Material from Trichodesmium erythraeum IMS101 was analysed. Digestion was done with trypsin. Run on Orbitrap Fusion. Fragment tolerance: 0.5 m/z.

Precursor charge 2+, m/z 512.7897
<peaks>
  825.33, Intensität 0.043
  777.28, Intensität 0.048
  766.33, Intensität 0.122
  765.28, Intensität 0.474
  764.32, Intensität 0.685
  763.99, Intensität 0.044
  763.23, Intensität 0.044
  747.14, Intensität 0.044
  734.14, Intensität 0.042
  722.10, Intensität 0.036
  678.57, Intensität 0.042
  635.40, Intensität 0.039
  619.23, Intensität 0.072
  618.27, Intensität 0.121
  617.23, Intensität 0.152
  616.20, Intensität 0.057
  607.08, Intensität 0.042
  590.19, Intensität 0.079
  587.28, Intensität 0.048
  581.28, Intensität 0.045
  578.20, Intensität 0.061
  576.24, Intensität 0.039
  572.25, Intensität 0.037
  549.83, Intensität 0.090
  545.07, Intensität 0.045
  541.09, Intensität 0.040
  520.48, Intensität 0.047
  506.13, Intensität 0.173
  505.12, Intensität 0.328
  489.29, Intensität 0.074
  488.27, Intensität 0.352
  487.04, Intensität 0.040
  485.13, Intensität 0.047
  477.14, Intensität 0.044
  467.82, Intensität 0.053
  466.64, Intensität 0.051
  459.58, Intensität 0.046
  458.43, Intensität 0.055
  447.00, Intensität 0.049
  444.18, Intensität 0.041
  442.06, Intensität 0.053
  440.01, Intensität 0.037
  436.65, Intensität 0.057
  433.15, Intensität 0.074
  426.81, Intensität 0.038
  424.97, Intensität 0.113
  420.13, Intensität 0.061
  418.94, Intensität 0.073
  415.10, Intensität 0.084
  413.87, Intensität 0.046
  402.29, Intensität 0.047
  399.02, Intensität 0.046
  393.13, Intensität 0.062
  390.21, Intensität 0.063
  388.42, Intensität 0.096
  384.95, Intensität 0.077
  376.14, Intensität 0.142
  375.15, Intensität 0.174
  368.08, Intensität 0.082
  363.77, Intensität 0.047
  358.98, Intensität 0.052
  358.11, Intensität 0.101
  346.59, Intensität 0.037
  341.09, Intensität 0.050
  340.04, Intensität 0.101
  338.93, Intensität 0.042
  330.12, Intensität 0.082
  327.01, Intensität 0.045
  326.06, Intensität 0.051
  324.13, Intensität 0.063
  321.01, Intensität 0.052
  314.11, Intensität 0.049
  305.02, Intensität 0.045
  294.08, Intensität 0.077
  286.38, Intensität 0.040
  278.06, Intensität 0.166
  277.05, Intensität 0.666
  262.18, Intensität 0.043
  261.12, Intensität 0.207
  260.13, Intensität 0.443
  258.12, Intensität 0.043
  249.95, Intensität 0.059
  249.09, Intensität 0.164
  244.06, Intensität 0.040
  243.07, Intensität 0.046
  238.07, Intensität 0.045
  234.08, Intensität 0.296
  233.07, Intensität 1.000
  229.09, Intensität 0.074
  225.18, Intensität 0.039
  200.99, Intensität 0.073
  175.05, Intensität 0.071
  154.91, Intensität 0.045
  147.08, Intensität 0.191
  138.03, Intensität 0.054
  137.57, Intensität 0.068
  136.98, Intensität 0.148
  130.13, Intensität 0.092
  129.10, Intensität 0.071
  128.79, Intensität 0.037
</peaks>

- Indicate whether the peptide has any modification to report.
  The answer is no.

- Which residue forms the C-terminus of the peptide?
  K, that is, lysine.

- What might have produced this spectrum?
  {"FIFEIDLK": "secure"}

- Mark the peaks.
  y1 at 147.08 | y2 at 260.13 | y3 at 375.15 | y4 at 488.27 | y5 at 617.23 | y6 at 764.32 | b2 at 261.12 | y3-NH3 at 358.11 | b3-H2O at 390.21 | a2 at 233.07 | y4 M+1 at 489.29

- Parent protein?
  Hemolysin-type calcium-binding region (Tery_3467, Q10YW6), residues 568 to 575.

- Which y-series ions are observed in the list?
  y1, y2, y3, y4, y5 and y6.

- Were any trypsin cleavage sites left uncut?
  No site was missed.

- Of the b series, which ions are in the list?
  b2.